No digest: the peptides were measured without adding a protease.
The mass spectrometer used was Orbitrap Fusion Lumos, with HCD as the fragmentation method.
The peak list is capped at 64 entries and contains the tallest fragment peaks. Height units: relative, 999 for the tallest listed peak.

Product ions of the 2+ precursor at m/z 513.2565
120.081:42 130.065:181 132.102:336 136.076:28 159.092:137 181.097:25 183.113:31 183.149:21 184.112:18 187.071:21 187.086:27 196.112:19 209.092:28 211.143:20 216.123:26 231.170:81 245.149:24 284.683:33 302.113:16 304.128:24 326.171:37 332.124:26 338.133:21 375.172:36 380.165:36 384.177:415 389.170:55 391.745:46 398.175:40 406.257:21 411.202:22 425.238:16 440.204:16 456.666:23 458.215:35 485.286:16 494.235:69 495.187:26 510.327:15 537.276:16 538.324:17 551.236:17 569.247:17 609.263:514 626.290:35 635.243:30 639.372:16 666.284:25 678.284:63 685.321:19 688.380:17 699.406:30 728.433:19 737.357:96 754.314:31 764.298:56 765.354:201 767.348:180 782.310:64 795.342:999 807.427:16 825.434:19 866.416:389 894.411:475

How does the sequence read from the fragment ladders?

The precursor sits at m/z 513.2565 with charge 2+, so the neutral mass is 1024.498 Da.

y series, C-terminal end first, starting from the mass of water plus a proton (19.018):
y1 132.102: +113.084 = L/I
y2 231.170: +99.068 = V
y(n) 688.380: +457.210 = residues left unassigned
End of the y ladder to MH+: 337.13 = residues left unassigned

Series: b; read from: N-terminus; start: a proton (1.007):
b2 209.092: +208.085 = a gap (could be A + H, in either order)
b3 338.133: +129.041 = E
b4 494.235: +156.102 = R
b5 609.263: +115.028 = D
b6 795.342: +186.079 = W
b7 894.411: +99.069 = V
MH+ - H2O - last b ion: 113.08 = L/I

From these steps alone: (208.085 Da)ERDWVL. Each L may be isoleucine.

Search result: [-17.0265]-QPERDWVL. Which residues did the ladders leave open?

208.085 = [-17.0265]-QP (calculated 208.085)
The peptide's calculated mass is 1024.498 Da.

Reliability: 0.99
Fragment ions: y1 132.102, y2 231.170, y5 688.380, b2 209.092, b3 338.133, b4 494.235, b5 609.263, b6 795.342, b6++ 398.175, b7 894.411, b6-H2O++ 389.170, a2 181.097, a6 767.348, a7 866.416, internal DW 302.113, internal RDW 458.215, imm W 159.092